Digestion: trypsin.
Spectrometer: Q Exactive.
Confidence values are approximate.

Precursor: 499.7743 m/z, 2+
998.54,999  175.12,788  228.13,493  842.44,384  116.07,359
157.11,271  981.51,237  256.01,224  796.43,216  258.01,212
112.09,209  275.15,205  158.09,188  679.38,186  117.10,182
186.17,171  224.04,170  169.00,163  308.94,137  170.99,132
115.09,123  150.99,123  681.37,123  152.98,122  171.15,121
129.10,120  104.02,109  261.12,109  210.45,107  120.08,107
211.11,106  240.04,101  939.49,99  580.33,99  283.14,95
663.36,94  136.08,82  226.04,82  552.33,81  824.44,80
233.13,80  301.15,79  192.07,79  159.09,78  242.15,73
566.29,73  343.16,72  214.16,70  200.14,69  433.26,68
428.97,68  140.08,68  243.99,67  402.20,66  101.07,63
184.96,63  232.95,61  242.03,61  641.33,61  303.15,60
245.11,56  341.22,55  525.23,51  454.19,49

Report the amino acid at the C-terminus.
R (arginine).

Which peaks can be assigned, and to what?
y1 (175.12), y4 (566.29), y5 (679.38), y6 (842.44), b3 (433.26), b4 (580.33), b5 (681.37), b6 (824.44), y1-H2O (157.11), y1-NH3 (158.09), y2-NH3 (301.15), y3-NH3 (402.20), b2-NH3 (303.15), b5-H2O (663.36), precursor (998.54), immonium R-NH3 (112.09), immonium F (120.08), immonium Y (136.08)

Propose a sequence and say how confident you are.
RYIFTE(me)R
Chance of being right: 90%

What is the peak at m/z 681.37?
The m/z 681.37 peak is b5, meaning the first 5 residues (RYIFT), charge 1+.

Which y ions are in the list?
y1, y4, y5 and y6.